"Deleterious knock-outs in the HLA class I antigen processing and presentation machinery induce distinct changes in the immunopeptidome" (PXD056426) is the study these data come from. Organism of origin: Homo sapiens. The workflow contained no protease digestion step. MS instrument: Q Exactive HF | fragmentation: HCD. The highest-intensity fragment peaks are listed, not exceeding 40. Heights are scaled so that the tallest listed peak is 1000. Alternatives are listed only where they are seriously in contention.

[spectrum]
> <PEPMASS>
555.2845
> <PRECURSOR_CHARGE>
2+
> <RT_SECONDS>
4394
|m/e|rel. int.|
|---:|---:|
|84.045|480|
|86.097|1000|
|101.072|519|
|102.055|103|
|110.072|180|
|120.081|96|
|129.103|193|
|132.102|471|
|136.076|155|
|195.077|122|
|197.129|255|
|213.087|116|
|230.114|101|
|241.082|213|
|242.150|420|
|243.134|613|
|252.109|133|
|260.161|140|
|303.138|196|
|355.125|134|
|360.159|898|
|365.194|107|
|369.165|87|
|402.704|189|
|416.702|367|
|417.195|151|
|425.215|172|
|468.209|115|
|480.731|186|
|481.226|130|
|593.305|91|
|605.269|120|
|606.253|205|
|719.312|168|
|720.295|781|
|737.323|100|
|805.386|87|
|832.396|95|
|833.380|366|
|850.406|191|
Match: QEDIHNLQL [highly likely, 90%]
Mods: none; Elemental formula: C47H76N14O17; Calculated monoisotopic mass: 1108.5513 Da; Mass error: +2.8 ppm; Cleavages seen: 3 of 8; Source protein: Centromere protein F (CENPF, P49454); Residues: 1766-1774; Organism: Homo sapiens; Measured neutral mass: 1108.554 Da; Order not shown by the fragments: Q1-N6
Fragment annotation:
ion	m/z
y1+	132.102
y2+	260.161
b6+	737.323
b6++	369.165
b7+	850.406
y2-H2O+	242.150
y2-NH3+	243.134
b2-NH3+	241.082
b3-H2O+	355.125
b4-H2O+	468.209
b5-H2O+	605.269
b5-NH3+	606.253
b5-H2O++	303.138
b6-H2O+	719.312
b6-NH3+	720.295
b6-H2O++	360.159
b7-H2O+	832.396
b7-NH3+	833.380
b7-H2O++	416.702
b7-NH3++	417.195
b8-H2O++	480.731
b8-NH3++	481.226
a1+	101.072
a2+	230.114
internal-HN	252.109
internal-IHN	365.194
immonium E-H2O	84.045
immonium L/I	86.097
immonium E	102.055
immonium H	110.072